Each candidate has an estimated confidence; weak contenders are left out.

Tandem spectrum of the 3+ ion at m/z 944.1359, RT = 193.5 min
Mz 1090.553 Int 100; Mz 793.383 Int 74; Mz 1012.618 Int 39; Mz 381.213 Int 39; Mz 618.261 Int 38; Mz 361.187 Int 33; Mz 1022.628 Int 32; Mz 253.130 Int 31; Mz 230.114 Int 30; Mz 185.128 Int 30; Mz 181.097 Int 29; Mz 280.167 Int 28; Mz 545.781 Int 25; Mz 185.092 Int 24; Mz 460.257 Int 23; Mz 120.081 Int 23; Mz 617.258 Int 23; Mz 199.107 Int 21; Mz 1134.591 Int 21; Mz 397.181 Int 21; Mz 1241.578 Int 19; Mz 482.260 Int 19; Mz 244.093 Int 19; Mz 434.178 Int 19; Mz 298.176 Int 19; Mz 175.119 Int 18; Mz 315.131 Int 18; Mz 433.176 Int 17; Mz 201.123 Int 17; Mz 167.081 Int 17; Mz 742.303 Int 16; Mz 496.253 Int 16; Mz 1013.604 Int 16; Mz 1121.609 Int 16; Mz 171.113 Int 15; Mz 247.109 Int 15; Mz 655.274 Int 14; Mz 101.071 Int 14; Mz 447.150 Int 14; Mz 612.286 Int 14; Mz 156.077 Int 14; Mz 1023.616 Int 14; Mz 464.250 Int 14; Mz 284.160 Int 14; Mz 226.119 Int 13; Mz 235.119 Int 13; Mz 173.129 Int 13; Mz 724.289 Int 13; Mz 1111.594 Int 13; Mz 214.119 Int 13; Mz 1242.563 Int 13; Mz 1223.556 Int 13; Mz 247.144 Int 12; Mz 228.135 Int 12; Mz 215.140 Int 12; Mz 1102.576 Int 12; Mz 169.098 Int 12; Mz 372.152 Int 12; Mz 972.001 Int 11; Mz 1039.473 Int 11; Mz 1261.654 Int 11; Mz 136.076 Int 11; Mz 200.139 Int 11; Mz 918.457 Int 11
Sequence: GGEAGPDASPTVTTPTVTTPSLPAEVGSPH (confidence 90%)
PTMs: none
Elemental formula: C121H192N32O46
Precursor error: +6.7 ppm
Explained intensity: 37%
Backbone bonds with an ion: 13 of 29
Source protein: Microtubule-associated protein 1S (MAP1S, Q66K74)
Protein positions: 661-690
Protein's organism: Homo sapiens
Order not shown by the fragments: G1-E3, P6-A8, P10-V12, P15-T19, P20-L22, P23-E25, G27-S28
Fragment assignments: 156.077 y1, 226.119 int. AGP, 235.119 y2-H2O, 244.093 b3, 253.130 y2, 280.167 int. PTV-H2O, 298.176 int. PTV, 315.131 b4, 372.152 b5, 397.181 y4, 496.253 y5, 545.781 y11++, 655.274 b8, 724.289 b9-H2O, 742.303 b9, 793.383 y8, 1039.473 b12, 1090.553 y11, 1223.556 b14-H2O, 1241.578 b14

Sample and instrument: Species sampled: Homo sapiens. The sample: material: formalin-fixed paraffin-embedded tumor tissue; clinical group: diffuse large B-cell lymphoma; mixed: patient tumor and super-SILAC cell line standard; extract: tryptic peptides, strong anion exchange fractionation. Fragmentation type: HCD.